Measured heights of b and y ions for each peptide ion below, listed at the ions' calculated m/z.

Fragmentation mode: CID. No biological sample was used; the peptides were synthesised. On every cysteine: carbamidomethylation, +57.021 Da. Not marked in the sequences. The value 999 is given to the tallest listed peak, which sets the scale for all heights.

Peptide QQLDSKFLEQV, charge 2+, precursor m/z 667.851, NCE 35
609.312 999 [b10^2+]
850.467 999 [y7]
965.494 833 [y8]
1078.578 666 [y9]
246.145 500 [y2]
635.340 500 [y5]
763.435 500 [y6]
1089.557 500 [b9]
375.187 333 [y3]
488.271 333 [y4]
539.793 333 [y9^2+]
960.515 333 [b8]
257.124 166 [b2]
545.282 166 [b9^2+]
572.267 166 [b5]

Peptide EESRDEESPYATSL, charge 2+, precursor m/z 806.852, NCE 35
697.789 999 [b12^2+]
651.335 699 [y6]
962.370 619 [b8]
741.305 420 [b13^2+]
1293.523 410 [b11]
738.367 380 [y7]
875.338 370 [b7]
1222.486 260 [b10]
742.331 210 [y13^2+]
647.265 150 [b11^2+]
1394.571 150 [b12]
320.182 110 [y3]
746.295 80 [b6]
617.253 60 [b5]
634.294 60 [y11^2+]
502.226 50 [b4]
677.810 50 [y12^2+]
391.219 40 [y4]
867.409 30 [y8]
996.452 30 [y9]
1354.612 30 [y12]
259.092 20 [b2]
530.215 20 [b9^2+]
1267.580 20 [y11]
346.124 10 [b3]
481.689 10 [b8^2+]
554.282 10 [y5]
1111.479 10 [y10]

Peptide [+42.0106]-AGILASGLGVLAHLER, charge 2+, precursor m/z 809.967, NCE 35
894.516 999 [y8]
782.441 939 [b9]
738.426 879 [y6]
1151.653 789 [y11]
625.342 709 [y5]
725.419 659 [b8]
554.305 639 [y4]
753.444 639 [y15^2+]
668.391 599 [y13^2+]
397.245 559 [b4]
468.282 529 [b5]
555.314 440 [b6]
1222.690 430 [y12]
1064.621 390 [y10]
1444.816 370 [b15]
1065.630 350 [b12]
284.160 340 [b3]
881.509 310 [b10]
1007.600 290 [y9]
837.494 280 [y7]
576.330 270 [y11^2+]
612.335 270 [b7]
994.593 230 [b11]
1202.689 230 [b13]
722.912 210 [b15^2+]
1335.774 200 [y13]
504.303 160 [y9^2+]
304.162 120 [y2]
417.246 110 [y3]
1315.773 110 [b14]
611.849 100 [y12^2+]
447.761 80 [y8^2+]
532.814 80 [y10^2+]
601.848 40 [b13^2+]

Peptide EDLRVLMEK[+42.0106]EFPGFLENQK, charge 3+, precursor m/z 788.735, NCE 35
932.484 999 [y8]
716.861 789 [b11^2+]
643.326 350 [b10^2+]
466.745 340 [y8^2+]
540.280 170 [y9^2+]
988.495 150 [b16^2+]
1079.552 150 [y9]
867.432 140 [b14^2+]
1432.714 140 [b11]
923.974 130 [b15^2+]
631.341 120 [y5]
835.431 110 [y7]
1285.646 110 [b10]
857.455 100 [b7]
726.414 90 [b6]
765.387 90 [b12^2+]
986.498 90 [b8]
518.257 80 [y4]
578.805 70 [b9^2+]
778.409 70 [y6]
819.895 70 [y13^2+]
389.214 60 [y3]
754.375 60 [y12^2+]
1109.546 60 [b18^2+]
1208.595 50 [y10]
689.854 40 [y11^2+]
1045.517 40 [b17^2+]
429.231 30 [b7^2+]
613.330 30 [b5]
1004.022 30 [y16^2+]
514.262 20 [b4]
604.801 20 [y10^2+]
1060.564 20 [y17^2+]
1156.603 20 [b9]
389.708 10 [y6^2+]
876.437 10 [y14^2+]
925.971 10 [y15^2+]

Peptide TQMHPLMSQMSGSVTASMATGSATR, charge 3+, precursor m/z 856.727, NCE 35
844.384 999 [b16^2+]
1039.462 989 [b20^2+]
988.938 809 [b19^2+]
663.342 799 [y7]
1053.499 729 [y11]
491.257 719 [y5]
953.420 699 [b18^2+]
592.305 679 [y6]
881.415 589 [y9]
808.865 509 [b15^2+]
758.341 480 [b14^2+]
887.900 460 [b17^2+]
1067.973 460 [b21^2+]
1111.489 450 [b22^2+]
794.383 400 [y8]
839.390 390 [b7]
952.452 320 [y10]
1054.481 320 [b9]
1147.008 280 [b23^2+]
1035.984 230 [y21^2+]
434.236 220 [y4]
593.264 170 [b10^2+]
1197.531 170 [b24^2+]
347.204 140 [y3]
636.780 130 [b11^2+]
692.330 100 [y15^2+]
821.880 90 [y17^2+]
708.350 80 [b6]
757.851 80 [y16^2+]
276.167 70 [y2]
665.291 70 [b12^2+]
1152.568 60 [y12]
1239.600 60 [y13]
926.422 50 [b8]
1296.621 50 [y14]
930.916 40 [y19^2+]
1185.521 40 [b10]
463.715 30 [b8^2+]
498.213 30 [b4]
527.744 30 [b9^2+]
576.788 30 [y12^2+]
1329.575 30 [b12]
1515.675 30 [b14]
620.304 20 [y13^2+]
865.396 20 [y18^2+]
1272.553 20 [b11]
361.154 10 [b3]
987.458 10 [y20^2+]
1170.034 10 [y23^2+]
1383.653 10 [y15]

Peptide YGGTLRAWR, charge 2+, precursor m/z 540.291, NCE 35
905.463 999 [b8]
432.235 579 [y3]
361.198 370 [y2]
175.119 360 [y1]
648.346 310 [b6]
430.248 260 [y7^2+]
719.383 230 [b7]
458.759 220 [y8^2+]
221.092 210 [b2]
351.214 140 [y5^2+]
278.114 70 [b3]
401.738 70 [y6^2+]
379.161 60 [b4]
453.235 50 [b8^2+]
588.336 50 [y4]
492.245 40 [b5]
701.421 40 [y5]
294.672 30 [y4^2+]
859.490 20 [y7]
916.511 20 [y8]

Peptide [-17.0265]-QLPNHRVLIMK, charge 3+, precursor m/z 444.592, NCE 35
527.811 999 [b9^2+]
554.326 909 [y9^2+]
593.332 491 [b10^2+]
471.269 327 [b8^2+]
505.800 309 [y8^2+]
414.727 145 [b7^2+]
365.193 127 [b6^2+]
380.249 127 [y6^2+]
147.113 91 [y1]
603.390 91 [y5]
278.153 55 [y2]
448.779 55 [y7^2+]
504.321 55 [y4]
225.123 36 [b2]
391.237 36 [y3]
436.219 36 [b4]
573.278 36 [b5]
1054.616 36 [b9]
941.532 18 [b8]